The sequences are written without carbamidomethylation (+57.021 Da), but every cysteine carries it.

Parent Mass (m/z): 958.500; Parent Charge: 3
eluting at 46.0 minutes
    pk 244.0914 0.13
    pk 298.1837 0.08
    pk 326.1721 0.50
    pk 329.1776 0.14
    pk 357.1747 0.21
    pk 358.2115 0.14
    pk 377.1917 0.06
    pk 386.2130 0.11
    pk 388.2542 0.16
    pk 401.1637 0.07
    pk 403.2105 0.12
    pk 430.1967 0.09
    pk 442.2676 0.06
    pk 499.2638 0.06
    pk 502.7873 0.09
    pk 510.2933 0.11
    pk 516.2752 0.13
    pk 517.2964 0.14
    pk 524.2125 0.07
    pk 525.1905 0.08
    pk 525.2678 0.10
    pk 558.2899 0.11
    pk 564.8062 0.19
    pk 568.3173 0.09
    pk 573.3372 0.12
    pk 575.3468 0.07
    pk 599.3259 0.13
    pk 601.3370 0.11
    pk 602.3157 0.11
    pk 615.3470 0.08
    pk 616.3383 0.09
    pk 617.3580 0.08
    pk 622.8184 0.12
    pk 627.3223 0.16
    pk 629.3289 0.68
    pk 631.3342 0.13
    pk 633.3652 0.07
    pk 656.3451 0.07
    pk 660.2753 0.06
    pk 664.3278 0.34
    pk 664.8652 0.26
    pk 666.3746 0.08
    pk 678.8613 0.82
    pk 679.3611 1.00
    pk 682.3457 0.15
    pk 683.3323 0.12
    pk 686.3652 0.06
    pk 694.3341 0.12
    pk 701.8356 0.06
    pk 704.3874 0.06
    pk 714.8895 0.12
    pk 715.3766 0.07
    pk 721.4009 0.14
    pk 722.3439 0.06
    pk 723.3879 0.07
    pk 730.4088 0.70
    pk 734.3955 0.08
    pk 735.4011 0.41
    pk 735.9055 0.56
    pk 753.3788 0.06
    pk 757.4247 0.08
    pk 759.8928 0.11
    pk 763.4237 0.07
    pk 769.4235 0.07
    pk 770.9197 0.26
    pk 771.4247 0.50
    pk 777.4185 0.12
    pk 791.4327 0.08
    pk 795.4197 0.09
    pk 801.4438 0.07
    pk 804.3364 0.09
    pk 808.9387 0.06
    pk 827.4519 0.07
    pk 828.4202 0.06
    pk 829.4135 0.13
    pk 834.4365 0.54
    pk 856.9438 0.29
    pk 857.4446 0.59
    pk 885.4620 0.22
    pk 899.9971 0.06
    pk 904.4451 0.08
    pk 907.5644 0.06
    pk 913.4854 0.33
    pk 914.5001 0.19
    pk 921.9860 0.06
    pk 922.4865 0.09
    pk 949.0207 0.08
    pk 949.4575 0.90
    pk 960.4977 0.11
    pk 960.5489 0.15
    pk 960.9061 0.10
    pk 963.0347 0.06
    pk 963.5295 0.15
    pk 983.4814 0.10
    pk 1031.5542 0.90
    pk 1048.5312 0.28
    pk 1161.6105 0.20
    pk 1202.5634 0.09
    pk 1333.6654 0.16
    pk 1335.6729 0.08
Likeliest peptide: KPIYDIPGFPEVLAGDLVDGLM(ox)EQIK 99%
Modified residues: oxidation on M22 | Monoisotopic mass: 2872.4932 Da | Matched intensity: 64% | Observed mass: 2872.478 Da
Peaks accounted for:
int. AGD	244.0914
int. DIP	326.1721
int. LAGD	357.1747
y3	388.2542
int. PEVLA	510.2933
b9++	516.2752
y4	517.2964
b10++	564.8062
b5-H2O	599.3259
int. PIYDI	602.3157
b11++	629.3289
y5	664.3278
b12++	678.8613
b12++ 13C	679.3611
y13-NH3++	694.3341
b6	730.4088
b13++	735.4011
b13++ 13C	735.9055
b14++	770.9197
y6	777.4185
y15++	808.9387
b7	827.4519
y7	834.4365
b16++	856.9438
b16++ 13C	857.4446
y8-CH4SO	885.4620
b17++	913.4854
y17++	921.9860
y17++ 13C	922.4865
y8	949.4575
b18++	963.0347
b9	1031.5542
y9	1048.5312
y10	1161.6105
y12	1333.6654

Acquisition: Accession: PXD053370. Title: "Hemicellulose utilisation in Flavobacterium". organism=Flavobacterium sp. F52. Sample details: strain: DSM2064 (UW101); material: whole cells; medium: minimal A medium with xyloglucan. The protease used was trypsin. Instrument = Orbitrap Fusion.